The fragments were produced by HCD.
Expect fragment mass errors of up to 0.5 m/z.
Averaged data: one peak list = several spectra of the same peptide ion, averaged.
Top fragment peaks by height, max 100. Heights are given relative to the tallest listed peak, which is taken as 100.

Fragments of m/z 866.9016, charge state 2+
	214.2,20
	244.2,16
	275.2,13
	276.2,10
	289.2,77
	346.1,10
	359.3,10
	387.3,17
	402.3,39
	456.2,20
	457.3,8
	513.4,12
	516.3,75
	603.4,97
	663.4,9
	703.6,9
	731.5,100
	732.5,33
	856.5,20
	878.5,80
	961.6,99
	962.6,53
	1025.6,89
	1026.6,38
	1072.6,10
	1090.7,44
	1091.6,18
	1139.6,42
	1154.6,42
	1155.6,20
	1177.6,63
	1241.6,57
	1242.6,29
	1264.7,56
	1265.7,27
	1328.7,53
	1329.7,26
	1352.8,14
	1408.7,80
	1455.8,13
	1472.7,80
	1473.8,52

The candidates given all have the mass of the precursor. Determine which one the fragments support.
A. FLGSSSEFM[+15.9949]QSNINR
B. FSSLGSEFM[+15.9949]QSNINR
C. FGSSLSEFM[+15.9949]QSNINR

Answer: A (FLGSSSEFM[+15.9949]QSNINR).

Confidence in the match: confident
Annotation:
289.2 → y2 +NR
402.3 → y3 +I
516.3 → y4 +N
603.4 → y5 +S
731.5 → y6 +Q
878.5 → y7 +M[+15.9949]
1025.6 → y8 +F
513.4 → y8^2
1154.6 → y9 +E
1241.6 → y10 +S
1328.7 → y11 +S
1472.7 → y13 +GS
1455.8 → y13-NH3
244.2 → b2-NH3
387.3 → b4-H2O
732.5 → y6 M+1
1026.6 → y8 M+1
1155.6 → y9 M+1
1242.6 → y10 M+1
1329.7 → y11 M+1
1473.8 → y13 M+1